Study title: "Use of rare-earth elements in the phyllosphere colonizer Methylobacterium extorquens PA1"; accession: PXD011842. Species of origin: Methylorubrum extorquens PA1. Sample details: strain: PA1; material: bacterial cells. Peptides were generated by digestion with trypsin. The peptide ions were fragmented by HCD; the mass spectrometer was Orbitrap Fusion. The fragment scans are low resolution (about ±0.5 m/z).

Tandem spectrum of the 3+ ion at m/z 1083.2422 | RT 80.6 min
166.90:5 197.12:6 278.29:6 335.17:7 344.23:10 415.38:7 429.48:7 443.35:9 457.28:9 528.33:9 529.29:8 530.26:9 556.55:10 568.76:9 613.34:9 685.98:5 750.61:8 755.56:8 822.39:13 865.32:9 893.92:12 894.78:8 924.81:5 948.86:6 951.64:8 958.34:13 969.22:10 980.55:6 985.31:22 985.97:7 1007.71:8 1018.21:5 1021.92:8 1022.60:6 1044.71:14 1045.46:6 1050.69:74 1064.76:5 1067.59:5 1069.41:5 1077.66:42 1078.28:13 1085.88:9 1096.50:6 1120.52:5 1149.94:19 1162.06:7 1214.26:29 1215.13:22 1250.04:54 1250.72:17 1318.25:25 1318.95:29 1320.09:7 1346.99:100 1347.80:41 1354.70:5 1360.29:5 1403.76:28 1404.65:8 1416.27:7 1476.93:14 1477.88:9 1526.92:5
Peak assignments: 530.26 y_4 | 755.56 y_13^2 | 893.92 y_15^2 +FE | 958.34 y_16^2 +E | 1007.71 y_17^2 +V | 1064.76 y_18^2 +N | 1149.94 y_20^2 +AV | 1214.26 y_21^2 +E | 1250.04 y_22^2 +A | 1318.25 y_23^2 +H | 1346.99 y_24^2 +G | 1476.93 y_26^2 +FI | 1018.21 y_27^3 +V | 1050.69 y_28^3 +P | 197.12 b_2 +VP | 443.35 b_4 +VF | 556.55 b_5 +I | 613.34 b_6 +G | 750.61 b_7 +H | 1120.52 b_11 | 1096.50 b_20^2 | 278.29 b_3-18 | 528.33 a_5 | 1077.66 precursor-18^3
Top candidate: VPVFIGHAEAVNVEFERPISPEQATEILR
Reliability: 99%
Also possible: -
Elemental formula: C147H231N39O44; Theoretical neutral mass: 3246.7037 Da; Precursor error: +0.3 ppm; Intensity explained: 54%; Bonds covered: 16 of 28; From protein: Aspartate-semialdehyde dehydrogenase (asd, B7KQK4); Position in protein: 236-264; Measured neutral mass: 3246.705 Da; Stretches of unproven order: A10-V11, F15-E16, R17-S20, P21-T25, E26-R29